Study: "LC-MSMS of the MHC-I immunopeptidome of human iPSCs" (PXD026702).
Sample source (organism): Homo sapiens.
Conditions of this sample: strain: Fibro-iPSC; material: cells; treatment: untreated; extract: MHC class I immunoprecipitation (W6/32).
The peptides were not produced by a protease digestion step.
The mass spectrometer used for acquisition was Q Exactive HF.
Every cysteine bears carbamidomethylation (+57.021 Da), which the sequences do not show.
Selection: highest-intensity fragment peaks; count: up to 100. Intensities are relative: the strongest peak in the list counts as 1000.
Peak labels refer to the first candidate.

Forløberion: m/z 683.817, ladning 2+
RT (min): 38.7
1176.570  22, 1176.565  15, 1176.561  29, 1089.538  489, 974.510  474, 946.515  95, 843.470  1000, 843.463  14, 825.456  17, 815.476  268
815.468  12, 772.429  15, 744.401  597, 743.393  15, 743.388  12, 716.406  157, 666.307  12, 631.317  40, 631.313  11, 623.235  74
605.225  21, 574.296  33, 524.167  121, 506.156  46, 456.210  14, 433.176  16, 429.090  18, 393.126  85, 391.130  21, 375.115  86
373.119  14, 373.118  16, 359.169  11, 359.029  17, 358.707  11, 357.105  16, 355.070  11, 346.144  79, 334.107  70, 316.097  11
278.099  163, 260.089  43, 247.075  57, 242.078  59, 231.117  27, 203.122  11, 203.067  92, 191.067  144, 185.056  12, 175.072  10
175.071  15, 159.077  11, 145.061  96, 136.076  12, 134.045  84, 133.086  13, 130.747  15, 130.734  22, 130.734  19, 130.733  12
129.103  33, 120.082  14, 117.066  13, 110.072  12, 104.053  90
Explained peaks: 134.05 y1 +D | 191.07 y2 +G | 278.10 y3 +S | 393.13 y4 +D | 524.17 y5 +M | 623.24 y6 +V | 159.08 b2 +AS | 574.30 b6 | 631.32 b7 +G | 744.40 b8 +I | 843.47 b9 +V | 974.51 b10 +M | 1089.54 b11 +D | 1176.57 b12 +S | 260.09 y3-H2O | 375.12 y4-H2O | 506.16 y5-H2O | 605.23 y6-H2O | 825.46 b9-H2O | 716.41 a8 | 815.48 a9 | 946.52 a10 | 117.07 internal SG-CO | 145.06 internal SG | 175.07 internal DS-CO | 185.06 internal DS-H2O | 203.07 internal DS | 203.12 internal VM-CO | 231.12 internal VM | 247.08 internal MD | 316.10 internal MDS-H2O | 334.11 internal MDS | 346.14 internal VMD | 391.13 internal MDSG | 433.18 internal VMDS | 104.05 immonium M
Rank 1: ASGRTTGIVMDSGD - 99%
Calculated mass: 1365.6194 Da; Share of listed intensity explained: 91%; Precursor neutral mass: 1365.619 Da